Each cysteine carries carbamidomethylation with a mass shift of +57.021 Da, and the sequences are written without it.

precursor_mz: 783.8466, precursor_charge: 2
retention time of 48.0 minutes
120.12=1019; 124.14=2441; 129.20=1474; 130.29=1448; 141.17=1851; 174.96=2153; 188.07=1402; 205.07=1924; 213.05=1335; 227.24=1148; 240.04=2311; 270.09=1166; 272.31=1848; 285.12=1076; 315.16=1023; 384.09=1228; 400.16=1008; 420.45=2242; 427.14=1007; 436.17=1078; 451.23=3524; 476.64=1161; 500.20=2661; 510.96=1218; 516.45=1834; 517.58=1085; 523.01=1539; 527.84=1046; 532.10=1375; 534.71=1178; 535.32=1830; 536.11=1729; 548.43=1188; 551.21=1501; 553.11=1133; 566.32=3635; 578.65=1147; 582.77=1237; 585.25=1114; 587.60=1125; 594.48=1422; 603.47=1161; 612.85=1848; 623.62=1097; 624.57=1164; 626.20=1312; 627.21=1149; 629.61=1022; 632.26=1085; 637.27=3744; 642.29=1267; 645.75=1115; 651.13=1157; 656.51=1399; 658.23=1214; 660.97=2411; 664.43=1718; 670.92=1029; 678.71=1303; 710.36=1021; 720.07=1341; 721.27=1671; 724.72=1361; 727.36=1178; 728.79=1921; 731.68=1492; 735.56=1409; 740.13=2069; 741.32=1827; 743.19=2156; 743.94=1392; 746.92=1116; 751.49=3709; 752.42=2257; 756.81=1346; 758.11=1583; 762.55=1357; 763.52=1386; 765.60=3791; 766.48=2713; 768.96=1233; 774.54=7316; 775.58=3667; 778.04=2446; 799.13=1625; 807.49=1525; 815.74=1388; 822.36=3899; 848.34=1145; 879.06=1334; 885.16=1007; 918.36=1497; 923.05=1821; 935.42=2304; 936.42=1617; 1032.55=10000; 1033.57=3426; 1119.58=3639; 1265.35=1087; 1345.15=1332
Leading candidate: GM[+15.9949]ENSPLANADFER
Probability: 99%
Close rivals: none close
Modifications: oxidation on M2
Molecular formula: C64H99N19O25S
Precursor error: +0.4 ppm
Share of listed intensity explained: 31%
Bonds covered: 9 of 13
Order taken from the database: G1-M2, E3-N4, F12-R14
Peak annotations: {"451.23": "y3", "566.32": "y4", "637.27": "y5", "751.49": "y6", "822.36": "y7", "935.42": "y8", "1032.55": "y9", "1119.58": "y10", "205.07": "b2", "535.32": "b5", "632.26": "b6", "727.36": "b7-H2O", "774.54": "prec-H2O^2+", "120.12": "Imm-F", "752.42": "y6 M+1", "936.42": "y8 M+1", "1033.57": "y9 M+1"}

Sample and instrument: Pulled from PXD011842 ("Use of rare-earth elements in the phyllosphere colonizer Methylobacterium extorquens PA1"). Species sampled: Methylorubrum extorquens PA1. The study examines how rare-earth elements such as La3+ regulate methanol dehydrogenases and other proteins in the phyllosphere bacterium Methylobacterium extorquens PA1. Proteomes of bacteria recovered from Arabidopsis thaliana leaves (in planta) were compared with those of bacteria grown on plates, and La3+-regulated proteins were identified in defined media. Sample details: strain: PA1; material: bacterial cells; setting: in planta (Arabidopsis thaliana phyllosphere). Peptides were produced with trypsin as the protease. Instrument and fragmentation method: Orbitrap Fusion, HCD. MS2 resolution: low (0.5 m/z tolerance).